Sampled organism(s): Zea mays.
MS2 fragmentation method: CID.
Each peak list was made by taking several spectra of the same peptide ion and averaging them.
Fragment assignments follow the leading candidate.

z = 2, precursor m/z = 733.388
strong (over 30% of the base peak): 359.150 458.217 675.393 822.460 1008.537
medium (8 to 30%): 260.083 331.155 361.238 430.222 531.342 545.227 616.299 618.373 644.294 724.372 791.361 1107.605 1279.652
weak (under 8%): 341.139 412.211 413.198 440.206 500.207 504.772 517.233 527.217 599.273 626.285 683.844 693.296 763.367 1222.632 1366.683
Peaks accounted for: 260.083 internal SGD, 331.155 a4, 341.139 b4-H2O, 359.150 b4, 361.238 y3, 430.222 a5, 440.206 b5-H2O, 458.217 b5, 504.772 y9++, 531.342 y5, 616.299 a6, 618.373 y6, 626.285 b6-H2O, 644.294 b6, 675.393 y7, 683.844 y13++, 724.372 p-H2O++, 763.367 a7, 791.361 b7, 822.460 y8, 1008.537 y9, 1107.605 y10, 1222.632 y11, 1279.652 y12, 1366.683 y13
Leading candidate: VSGDVWFGSGITLK
Probability: 0.99
Runners-up: none found
Mods: none
Calculated mass: 1464.7613 Da
Explained intensity: 91%
Order not fixed by the main ion series: G10-I11, T12-K14